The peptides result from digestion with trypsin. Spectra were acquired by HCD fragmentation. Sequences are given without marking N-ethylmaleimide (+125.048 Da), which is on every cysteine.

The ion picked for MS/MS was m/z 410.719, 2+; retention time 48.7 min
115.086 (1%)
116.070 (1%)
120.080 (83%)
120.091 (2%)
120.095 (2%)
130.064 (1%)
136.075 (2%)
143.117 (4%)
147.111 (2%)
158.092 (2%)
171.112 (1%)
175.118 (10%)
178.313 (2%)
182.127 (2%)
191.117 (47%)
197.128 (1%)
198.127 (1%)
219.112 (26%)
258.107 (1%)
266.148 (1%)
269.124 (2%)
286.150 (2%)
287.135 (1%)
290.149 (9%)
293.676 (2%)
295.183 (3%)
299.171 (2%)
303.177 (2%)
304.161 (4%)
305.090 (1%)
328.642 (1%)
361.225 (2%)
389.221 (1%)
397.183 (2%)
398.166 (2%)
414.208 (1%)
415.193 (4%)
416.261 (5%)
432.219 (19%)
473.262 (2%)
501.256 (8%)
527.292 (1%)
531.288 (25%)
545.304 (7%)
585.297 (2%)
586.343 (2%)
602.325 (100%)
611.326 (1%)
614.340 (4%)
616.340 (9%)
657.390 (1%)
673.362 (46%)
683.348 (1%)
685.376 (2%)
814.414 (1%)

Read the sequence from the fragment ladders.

Precursor m/z 410.719 at 2+ works out to 819.423 Da neutral mass.

y ions in order from the C-terminus, measured from water plus a proton (19.018):
y1 175.118: +156.100 = R
y2 304.161: +129.043 = E
y3 432.219: +128.058 = Q
y4 531.288: +99.069 = V
y5 602.325: +71.037 = A
y6 673.362: +71.037 = A
The gap from the last y ion to the whole peptide (MH+) is 147.07, which corresponds to F

With a proton (1.007) as the starting point, the b ladder from the N-terminus reads:
b2 219.112: +218.105 = a gap that could be A + F
b3 290.149: +71.037 = A
b4 389.221: +99.072 = V
Interval from the last b ion to the full peptide (MH+ less H2O): 413.20 = a gap, not read here

We match the spectrum to FAAVQER, calculated mass 819.424 Da.

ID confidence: firm, 99%
Ions assigned:
120.080 F immonium
143.117 internal AV-CO
158.092 y1-NH3
171.112 internal AV
175.118 y1
191.117 a2
219.112 b2
258.107 internal QE
266.148 y4++
286.150 y2-H2O
287.135 y2-NH3
290.149 b3
299.171 internal AVQ
304.161 y2
361.225 a4
389.221 b4
414.208 y3-H2O
415.193 y3-NH3
432.219 y3
531.288 y4
585.297 y5-NH3
602.325 y5
673.362 y6